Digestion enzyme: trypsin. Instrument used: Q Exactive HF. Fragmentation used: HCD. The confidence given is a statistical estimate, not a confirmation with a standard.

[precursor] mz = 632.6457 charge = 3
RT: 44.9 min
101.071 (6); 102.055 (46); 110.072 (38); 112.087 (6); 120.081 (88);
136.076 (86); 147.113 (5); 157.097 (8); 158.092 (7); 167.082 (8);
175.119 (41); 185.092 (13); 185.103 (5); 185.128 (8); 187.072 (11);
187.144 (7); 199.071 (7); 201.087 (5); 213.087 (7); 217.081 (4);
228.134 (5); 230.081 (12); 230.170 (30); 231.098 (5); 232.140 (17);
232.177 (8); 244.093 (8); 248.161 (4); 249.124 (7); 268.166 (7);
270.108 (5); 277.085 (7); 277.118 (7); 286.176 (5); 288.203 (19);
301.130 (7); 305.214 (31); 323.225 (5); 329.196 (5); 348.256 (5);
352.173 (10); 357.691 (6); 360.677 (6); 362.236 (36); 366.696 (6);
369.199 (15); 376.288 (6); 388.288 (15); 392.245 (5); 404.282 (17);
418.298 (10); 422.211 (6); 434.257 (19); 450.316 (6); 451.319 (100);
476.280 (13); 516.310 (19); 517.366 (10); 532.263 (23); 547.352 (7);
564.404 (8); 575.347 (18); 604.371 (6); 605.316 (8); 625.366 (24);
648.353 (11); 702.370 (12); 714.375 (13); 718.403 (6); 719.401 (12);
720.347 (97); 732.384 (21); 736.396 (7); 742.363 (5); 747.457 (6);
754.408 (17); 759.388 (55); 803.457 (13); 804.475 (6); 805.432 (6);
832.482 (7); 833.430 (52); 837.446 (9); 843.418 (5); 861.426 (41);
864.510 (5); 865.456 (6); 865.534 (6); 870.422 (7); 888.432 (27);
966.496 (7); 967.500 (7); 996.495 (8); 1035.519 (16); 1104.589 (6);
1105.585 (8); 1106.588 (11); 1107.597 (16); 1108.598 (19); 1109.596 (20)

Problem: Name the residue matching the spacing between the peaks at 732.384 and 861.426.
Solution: gap=129.042; residue=glutamate (E); residue mass=129.043

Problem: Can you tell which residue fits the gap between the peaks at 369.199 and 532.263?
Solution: Subtraction gives 163.064, which matches the residue mass of tyrosine (Y) (163.063).

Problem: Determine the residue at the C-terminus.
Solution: Arginine [R].

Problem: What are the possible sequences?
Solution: [TMTpro]-GPGDTEFEGGIYHGR, 99%

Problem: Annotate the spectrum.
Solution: {"102.055": "immonium E", "110.072": "immonium H", "112.087": "immonium R-NH3", "120.081": "immonium F", "136.076": "immonium Y", "158.092": "y1-NH3+", "175.119": "y1+", "185.103": "y3++", "228.134": "int(GGI)", "232.140": "y2+", "244.093": "int(EGG)", "270.108": "int(PGD)", "305.214": "tag ion", "352.173": "y3-NH3+", "362.236": "b1+", "369.199": "y3+", "516.310": "b3+", "532.263": "y4+", "702.370": "y6+", "714.375": "b5-H2O+", "732.384": "b5+", "742.363": "y7-NH3+", "759.388": "y7+", "833.430": "a6+", "843.418": "b6-H2O+", "861.426": "b6+", "870.422": "y8-H2O+", "888.432": "y8+"}